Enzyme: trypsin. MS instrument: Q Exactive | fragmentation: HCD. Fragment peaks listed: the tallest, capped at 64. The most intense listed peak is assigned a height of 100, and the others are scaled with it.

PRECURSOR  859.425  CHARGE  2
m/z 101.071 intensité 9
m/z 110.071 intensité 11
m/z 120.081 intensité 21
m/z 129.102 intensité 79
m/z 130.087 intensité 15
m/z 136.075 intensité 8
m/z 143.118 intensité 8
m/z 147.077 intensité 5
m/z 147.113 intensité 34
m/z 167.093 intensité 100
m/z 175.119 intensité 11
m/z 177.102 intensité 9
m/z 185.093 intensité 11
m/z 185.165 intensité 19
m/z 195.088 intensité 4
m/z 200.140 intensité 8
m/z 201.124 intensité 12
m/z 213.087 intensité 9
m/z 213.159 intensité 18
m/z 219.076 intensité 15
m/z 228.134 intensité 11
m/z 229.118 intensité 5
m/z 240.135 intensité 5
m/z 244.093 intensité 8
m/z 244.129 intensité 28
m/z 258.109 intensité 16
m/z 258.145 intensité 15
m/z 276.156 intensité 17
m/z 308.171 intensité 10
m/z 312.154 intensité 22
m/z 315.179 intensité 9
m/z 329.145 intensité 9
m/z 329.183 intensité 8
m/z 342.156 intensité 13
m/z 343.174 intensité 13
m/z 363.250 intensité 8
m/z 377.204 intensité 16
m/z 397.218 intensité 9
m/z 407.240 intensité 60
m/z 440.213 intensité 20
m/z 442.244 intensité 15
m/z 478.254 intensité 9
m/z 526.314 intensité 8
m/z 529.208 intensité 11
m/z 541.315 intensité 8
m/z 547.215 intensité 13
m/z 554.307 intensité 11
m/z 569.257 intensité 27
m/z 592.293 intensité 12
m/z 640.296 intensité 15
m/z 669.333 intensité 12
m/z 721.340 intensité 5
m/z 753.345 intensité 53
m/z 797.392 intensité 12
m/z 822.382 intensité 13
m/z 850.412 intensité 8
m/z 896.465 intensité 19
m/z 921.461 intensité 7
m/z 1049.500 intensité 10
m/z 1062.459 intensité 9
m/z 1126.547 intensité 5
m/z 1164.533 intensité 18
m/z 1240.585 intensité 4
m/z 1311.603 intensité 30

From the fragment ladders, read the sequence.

Precursor m/z 859.425 at 2+ works out to 1716.835 Da neutral mass.

Beginning at water plus a proton (19.018), read the y ions from the C-terminus:
y1 147.113: +128.095 = K
y2 276.156: +129.043 = E
y3 377.204: +101.048 = T
y4 478.254: +101.050 = T
y5 592.293: +114.039 = N
y6 721.340: +129.047 = E
y7 822.382: +101.042 = T
y8 921.461: +99.079 = V
y9 1049.500: +128.039 = Q
y10 1164.533: +115.033 = D
y11 1311.603: +147.070 = F
Intact peptide (MH+) less the final y ion: 406.24 = a gap of unknown composition

b ladder from the N-terminus, baseline proton = 1.007:
b2 213.159: +212.152 = a mass that would fit L/I + V
b3 407.240: +194.081 = H(+57.02)
b4 554.307: +147.067 = F
b5 669.333: +115.026 = D
b6 797.392: +128.059 = Q
b7 896.465: +99.073 = V
b9 1126.547: +230.082 = a mass that would fit E + T
b10 1240.585: +114.038 = N

Result: {212.152}H[Carbamidomethyl]FDQVTENTTEK, incomplete where a mass is shown.

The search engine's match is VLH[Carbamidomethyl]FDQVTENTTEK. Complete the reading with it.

212.152 Da is VL, whose residues add up to 212.152.
Its calculated mass is 1716.832 Da, and the precursor gives 1716.835.

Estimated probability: 0.90
Fragment assignments:
ion	m/z
y1	147.11
y2	276.16
y3	377.20
y4	478.25
y5	592.29
y6	721.34
y7	822.38
y8	921.46
y9	1049.50
y10	1164.53
y11	1311.60
y12 2+	753.35
b2	213.16
b3	407.24
b4	554.31
b5	669.33
b6	797.39
b7	896.47
b9	1126.55
b10	1240.59
y1-H2O	129.10
y1-NH3	130.09
y2-H2O	258.15
a2	185.17
a4	526.31
precursor-H2O 2+	850.41
internal-QV-CO	200.14
internal-VT	201.12
internal-QV	228.13
internal-DQ	244.09
internal-LH[Carbamidomethyl]	308.17
internal-QVT	329.18
internal-H[Carbamidomethyl]F	342.16
immonium Q	101.07
immonium H	110.07
immonium F	120.08